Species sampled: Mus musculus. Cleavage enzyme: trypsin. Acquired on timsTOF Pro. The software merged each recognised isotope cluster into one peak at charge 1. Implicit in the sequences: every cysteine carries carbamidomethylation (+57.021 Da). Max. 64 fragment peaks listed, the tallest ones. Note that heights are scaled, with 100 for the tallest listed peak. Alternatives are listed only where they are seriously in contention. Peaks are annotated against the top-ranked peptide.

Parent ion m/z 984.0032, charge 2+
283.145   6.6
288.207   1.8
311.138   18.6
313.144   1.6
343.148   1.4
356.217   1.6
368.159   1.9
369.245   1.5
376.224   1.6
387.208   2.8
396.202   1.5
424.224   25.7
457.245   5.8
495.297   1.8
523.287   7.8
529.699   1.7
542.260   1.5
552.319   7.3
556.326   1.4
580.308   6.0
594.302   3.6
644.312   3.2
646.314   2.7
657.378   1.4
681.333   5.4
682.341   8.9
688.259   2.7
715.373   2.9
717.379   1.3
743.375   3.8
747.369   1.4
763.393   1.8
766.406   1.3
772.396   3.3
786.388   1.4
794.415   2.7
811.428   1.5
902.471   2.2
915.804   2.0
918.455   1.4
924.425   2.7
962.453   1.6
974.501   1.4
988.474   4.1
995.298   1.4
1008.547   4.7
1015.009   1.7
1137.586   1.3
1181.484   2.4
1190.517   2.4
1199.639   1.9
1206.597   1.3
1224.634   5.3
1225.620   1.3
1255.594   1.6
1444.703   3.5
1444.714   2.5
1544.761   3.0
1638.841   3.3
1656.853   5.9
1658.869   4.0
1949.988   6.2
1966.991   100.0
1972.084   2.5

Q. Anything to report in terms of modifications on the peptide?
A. No modification to report.

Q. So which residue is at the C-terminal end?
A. Lysine, K.

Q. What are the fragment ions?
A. y3 +FYK at 457.245, y4 +H at 594.302, y5 +S at 681.333, y6 +L at 794.415, y8 +TL at 1008.547, y9 +E at 1137.586, y10 +S at 1224.634, y12 +GY at 1444.714, y13++ +V at 772.396, y14 +L at 1656.853, y15++ +F at 902.471, b2 +YF at 311.138, b3 +L at 424.224, b4 +V at 523.287, b5 +G at 580.308, b6 +Y at 743.375, y10-H2O at 1206.597, y13-H2O++ at 763.393, y14-H2O at 1638.841, a2 at 283.145, a4 at 495.297, a5 at 552.319, precursor at 1966.991

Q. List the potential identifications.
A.
- YFLVGYSETLLSHFYK (prob. 99%)